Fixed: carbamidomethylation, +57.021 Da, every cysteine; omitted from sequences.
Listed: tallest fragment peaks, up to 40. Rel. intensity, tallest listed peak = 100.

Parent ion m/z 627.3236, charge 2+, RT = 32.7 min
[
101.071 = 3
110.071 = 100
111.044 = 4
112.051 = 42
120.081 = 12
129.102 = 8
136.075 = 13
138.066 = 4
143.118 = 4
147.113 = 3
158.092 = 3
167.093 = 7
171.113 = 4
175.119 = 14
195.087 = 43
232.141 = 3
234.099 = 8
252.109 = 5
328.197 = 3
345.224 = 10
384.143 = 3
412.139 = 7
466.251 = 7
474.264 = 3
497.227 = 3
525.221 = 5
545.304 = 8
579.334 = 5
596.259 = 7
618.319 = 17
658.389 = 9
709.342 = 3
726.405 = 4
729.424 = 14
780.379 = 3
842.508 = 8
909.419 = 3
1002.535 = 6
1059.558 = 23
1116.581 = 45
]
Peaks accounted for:
m/z 175.119: y1 +R
m/z 232.141: y2 +G
m/z 345.224: y3 +L
m/z 474.264: y4 +E
m/z 545.304: y5 +A
m/z 658.389: y6 +L
m/z 729.424: y7 +A
m/z 842.508: y8 +L
m/z 1002.535: y9 +C
m/z 1059.558: y10 +G
m/z 1116.581: y11 +G
m/z 195.087: b2 +HG
m/z 252.109: b3 +G
m/z 412.139: b4 +C
m/z 525.221: b5 +L
m/z 596.259: b6 +A
m/z 709.342: b7 +L
m/z 780.379: b8 +A
m/z 909.419: b9 +E
m/z 158.092: y1-NH3
m/z 328.197: y3-NH3
m/z 234.099: b3-H2O
m/z 167.093: a2
m/z 384.143: a4
m/z 497.227: a5
m/z 618.319: parent-H2O^2+
m/z 143.118: int. LG-CO
m/z 171.113: int. LG
m/z 110.071: H immonium
Candidates:
1. HGGCLALAELGR: 99%
Modifications: only the fixed ones; Elemental formula: C52H88N18O16S; Intensity explained: 78%; Bond coverage: 11 of 11; Protein match: Tubulin-specific chaperone D (TBCD, Q9BTW9); Position in protein: 417-428; Stretches of unproven order: none

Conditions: The sample originates from Homo sapiens. Conditions of this sample: run type: fraction series; strain: HCCLM3; material: cells; health: hepatocellular carcinoma; method: Q Exactive, data-dependent LC-MS/MS. Peptides were fragmented with HCD.